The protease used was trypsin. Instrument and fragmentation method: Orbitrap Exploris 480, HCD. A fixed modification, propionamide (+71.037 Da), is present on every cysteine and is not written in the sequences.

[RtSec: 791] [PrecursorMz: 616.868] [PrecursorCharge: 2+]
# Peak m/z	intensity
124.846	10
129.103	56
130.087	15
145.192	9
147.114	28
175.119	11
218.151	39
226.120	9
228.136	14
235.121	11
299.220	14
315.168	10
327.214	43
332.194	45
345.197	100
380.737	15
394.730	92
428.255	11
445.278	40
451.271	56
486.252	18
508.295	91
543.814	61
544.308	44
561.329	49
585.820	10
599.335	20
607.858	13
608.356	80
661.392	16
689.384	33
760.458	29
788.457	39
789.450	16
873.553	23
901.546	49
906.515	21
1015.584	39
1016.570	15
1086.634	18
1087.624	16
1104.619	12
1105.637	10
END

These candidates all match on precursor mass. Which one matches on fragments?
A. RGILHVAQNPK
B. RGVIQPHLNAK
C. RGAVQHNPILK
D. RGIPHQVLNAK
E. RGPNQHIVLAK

Pick D, RGIPHQVLNAK. Matches among the b and y ions: 5 for A, 12 for B, 3 for C, 17 for D and 6 for E.

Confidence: very high
Peak identities: 147.11 -> y1 | 218.15 -> y2 | 332.19 -> y3 | 445.28 -> y4 | 906.52 -> y8 | 327.21 -> b3 | 561.33 -> b5 | 689.38 -> b6 | 345.20 -> b6²⁺ | 788.46 -> b7 | 394.73 -> b7²⁺ | 901.55 -> b8 | 451.27 -> b8²⁺ | 1015.58 -> b9 | 508.30 -> b9²⁺ | 1086.63 -> b10 | 543.81 -> b10²⁺ | 129.10 -> y1-H2O | 130.09 -> y1-NH3 | 315.17 -> y3-NH3 | 428.26 -> y4-NH3 | 544.31 -> b5-NH3 | 299.22 -> a3 | 661.39 -> a6 | 760.46 -> a7 | 607.86 -> parent-H2O²⁺ | 608.36 -> parent-NH3²⁺ | 228.14 -> int. QV | 235.12 -> int. PH